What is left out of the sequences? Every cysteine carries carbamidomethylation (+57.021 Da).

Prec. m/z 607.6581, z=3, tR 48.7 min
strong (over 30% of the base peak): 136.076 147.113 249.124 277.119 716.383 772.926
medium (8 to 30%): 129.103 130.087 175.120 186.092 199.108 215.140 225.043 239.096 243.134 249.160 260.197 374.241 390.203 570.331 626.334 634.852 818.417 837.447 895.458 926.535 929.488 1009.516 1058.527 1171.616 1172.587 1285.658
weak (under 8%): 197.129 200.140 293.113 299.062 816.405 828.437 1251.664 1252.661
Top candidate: FELYEGRPVNIENIK (secure, 99%)
Chemical formula: C83H129N21O25
Matched intensity: 74%
Neutral mass: 1819.952 Da
Stretches of unproven order: G6-R7, P8-E12
Fragment annotation:
129.103 y1-H2O
130.087 y1-NH3
136.076 immonium Y
147.113 y1
197.129 PV internal
215.140 EL-CO internal
243.134 EL internal
249.124 a2
260.197 y2
277.119 b2
293.113 YE internal
374.241 y3
390.203 b3
570.331 y10^2+
626.334 y11-NH3^2+
634.852 y11^2+
716.383 y12^2+
772.926 y13^2+
828.437 y14-H2O^2+
837.447 y14^2+
926.535 y8
1251.664 y11-NH3
1252.661 y11-NH3 iso1

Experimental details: The protease here was trypsin. Fragmentation was done with HCD.